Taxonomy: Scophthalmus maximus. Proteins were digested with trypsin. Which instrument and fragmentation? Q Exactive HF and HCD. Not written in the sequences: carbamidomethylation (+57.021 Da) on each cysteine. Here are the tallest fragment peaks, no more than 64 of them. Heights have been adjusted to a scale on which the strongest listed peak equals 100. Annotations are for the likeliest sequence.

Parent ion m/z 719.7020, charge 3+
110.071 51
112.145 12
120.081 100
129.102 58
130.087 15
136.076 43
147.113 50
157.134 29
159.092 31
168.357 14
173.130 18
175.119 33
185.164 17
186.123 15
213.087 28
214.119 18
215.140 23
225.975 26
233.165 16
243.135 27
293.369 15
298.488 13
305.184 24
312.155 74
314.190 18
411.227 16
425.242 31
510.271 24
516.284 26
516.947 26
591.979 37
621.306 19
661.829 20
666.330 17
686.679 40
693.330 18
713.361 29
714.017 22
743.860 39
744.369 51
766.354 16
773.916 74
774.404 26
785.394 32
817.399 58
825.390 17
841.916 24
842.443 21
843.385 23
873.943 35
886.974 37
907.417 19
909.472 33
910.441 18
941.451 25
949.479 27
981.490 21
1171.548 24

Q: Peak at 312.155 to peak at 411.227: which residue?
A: Observed 99.072, residue mass 99.068, matched to valine (V).

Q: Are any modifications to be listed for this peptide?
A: The answer is yes: oxidation on M11.

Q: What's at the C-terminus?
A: Lysine [K].

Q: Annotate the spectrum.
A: imm H (110.071) | imm F (120.081) | y1-H2O (129.102) | y1-NH3 (130.087) | y1 (147.113) | y2-H2O (186.123) | y3 (305.184) | b3 (312.155) | b4 (411.227) | int PDVL (425.242) | y19+++ (686.679) | y13++ (693.330) | p-NH3+++ (714.017) | y14++ (743.860) | y15++ (817.399) | b15++ (841.916) | y16++ (873.943) | y9 (909.472) | y11 (1171.548)

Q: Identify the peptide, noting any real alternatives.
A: VPDVLFTTIDM(+15.99)PHEAAVTGK, probability 99%